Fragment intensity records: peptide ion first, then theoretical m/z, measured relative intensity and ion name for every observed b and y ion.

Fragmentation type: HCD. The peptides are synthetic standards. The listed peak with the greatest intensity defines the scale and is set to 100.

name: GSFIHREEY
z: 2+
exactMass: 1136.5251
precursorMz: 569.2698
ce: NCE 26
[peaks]
733.326 / 100 <y(5)>
478.733 / 64 <b(8)++>
497.243 / 37 <y(7)++>
846.410 / 34 <y(6)>
596.267 / 32 <y(4)>
423.709 / 23 <y(6)++>
292.129 / 18 <b(3)>
367.167 / 17 <y(5)++>
540.759 / 14 <y(8)++>
542.272 / 11 <b(5)>
993.479 / 8 <y(7)>
414.212 / 7 <b(7)++>
182.081 / 7 <y(1)>
405.213 / 6 <b(4)>
698.373 / 5 <b(6)>
827.416 / 5 <b(7)>
956.458 / 5 <b(8)>
145.061 / 3 <b(2)>
311.124 / 2 <y(2)>
349.690 / 1 <b(6)++>
440.166 / 1 <y(3)>

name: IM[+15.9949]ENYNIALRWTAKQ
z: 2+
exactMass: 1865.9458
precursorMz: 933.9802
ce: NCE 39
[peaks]
973.558 / 100 <y(8)>
1200.685 / 82 <y(10)>
261.127 / 63 <b(2)>
1086.642 / 51 <y(9)>
1363.748 / 48 <y(11)>
275.171 / 48 <y(2)>
1606.834 / 46 <y(13)>
147.076 / 41 <y(1)>
1477.791 / 39 <y(12)>
902.521 / 35 <y(7)>
789.437 / 33 <y(6)>
390.169 / 26 <b(3)>
633.336 / 14 <y(5)>
346.208 / 13 <y(3)>
447.256 / 10 <y(4)>
504.212 / 9 <b(4)>
667.276 / 7 <b(5)>

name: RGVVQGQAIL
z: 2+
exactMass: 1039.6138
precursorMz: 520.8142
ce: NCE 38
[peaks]
796.442 / 100 <b(8)>
725.405 / 73 <b(7)>
540.325 / 55 <b(5)>
412.267 / 47 <b(4)>
597.347 / 27 <b(6)>
270.666 / 21 <b(5)++>
299.177 / 19 <b(6)++>
398.725 / 19 <b(8)++>
132.102 / 14 <y(1)>
245.186 / 14 <y(2)>
313.198 / 10 <b(3)>
909.526 / 6 <b(9)>
363.206 / 4 <b(7)++>
214.130 / 1 <b(2)>

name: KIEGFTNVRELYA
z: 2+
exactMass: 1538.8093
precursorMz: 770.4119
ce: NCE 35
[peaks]
1298.638 / 100 <y(11)>
1169.595 / 75 <y(10)>
965.505 / 37 <y(8)>
242.186 / 24 <b(2)>
1112.573 / 18 <y(9)>
371.229 / 17 <b(3)>
253.118 / 17 <y(2)>
864.457 / 16 <y(7)>
1411.722 / 15 <y(12)>
651.346 / 14 <y(5)>
750.414 / 12 <y(6)>
587.814 / 9 <b(10)++>
644.356 / 8 <b(11)++>
725.888 / 4 <b(12)++>
889.478 / 4 <b(8)>
575.319 / 4 <b(5)>
523.293 / 3 <b(9)++>
428.250 / 3 <b(4)>
1174.621 / 2 <b(10)>
676.366 / 2 <b(6)>
1287.706 / 2 <b(11)>
790.409 / 2 <b(7)>